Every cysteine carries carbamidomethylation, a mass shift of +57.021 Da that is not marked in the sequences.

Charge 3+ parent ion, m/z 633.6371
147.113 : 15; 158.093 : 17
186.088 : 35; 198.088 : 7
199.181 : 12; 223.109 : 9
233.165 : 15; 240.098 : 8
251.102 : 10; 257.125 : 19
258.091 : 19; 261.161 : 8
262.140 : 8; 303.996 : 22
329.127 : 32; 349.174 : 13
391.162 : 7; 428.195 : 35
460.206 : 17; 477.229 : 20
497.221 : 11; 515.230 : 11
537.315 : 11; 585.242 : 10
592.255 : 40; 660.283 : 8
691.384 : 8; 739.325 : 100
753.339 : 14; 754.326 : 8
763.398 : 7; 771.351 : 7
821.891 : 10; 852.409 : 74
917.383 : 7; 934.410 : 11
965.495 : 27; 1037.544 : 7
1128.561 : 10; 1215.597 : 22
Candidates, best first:
- NAAPCAVSYLLFDQSDK, 99%
Precursor mass error: +0.8 ppm
Explained intensity: 87%
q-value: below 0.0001
Taxon: Bos taurus
Precursor neutral mass: 1897.889 Da
Residues whose order the peaks leave open: N1-A2, P4-A6
What each peak is:
147.113 : 15 <y1+>; 158.093 : 17 <a2+>
186.088 : 35 <b2+>; 198.088 : 7 <n/a>
199.181 : 12 <n/a>; 223.109 : 9 <SY-CO internal>
233.165 : 15 <LF-CO internal>; 240.098 : 8 <b3-NH3+>
251.102 : 10 <SY internal>; 257.125 : 19 <b3+>
258.091 : 19 <PC internal>; 261.161 : 8 <LF internal>
262.140 : 8 <y2+>; 303.996 : 22 <n/a>
329.127 : 32 <APC internal>; 349.174 : 13 <y3+>
391.162 : 7 <FDQ internal>; 428.195 : 35 <PCAV internal>
460.206 : 17 <y4-NH3+>; 477.229 : 20 <y4+>
497.221 : 11 <n/a>; 515.230 : 11 <PCAVS internal>
537.315 : 11 <n/a>; 585.242 : 10 <b6+>
592.255 : 40 <y5+>; 660.283 : 8 <n/a>
691.384 : 8 <n/a>; 739.325 : 100 <y6+>
753.339 : 14 <b8-H2O+>; 754.326 : 8 <b8-NH3+>
763.398 : 7 <n/a>; 771.351 : 7 <b8+>
821.891 : 10 <y14++>; 852.409 : 74 <y7+>
917.383 : 7 <b9-NH3+>; 934.410 : 11 <b9+>
965.495 : 27 <y8+>; 1037.544 : 7 <n/a>
1128.561 : 10 <y9+>; 1215.597 : 22 <y10+>

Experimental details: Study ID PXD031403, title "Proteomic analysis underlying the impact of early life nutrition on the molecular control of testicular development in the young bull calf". Taxon: Bos taurus. Sample conditions: material: testes parenchyma. The proteins had been digested by trypsin. How were the spectra acquired? On Q Exactive, using HCD.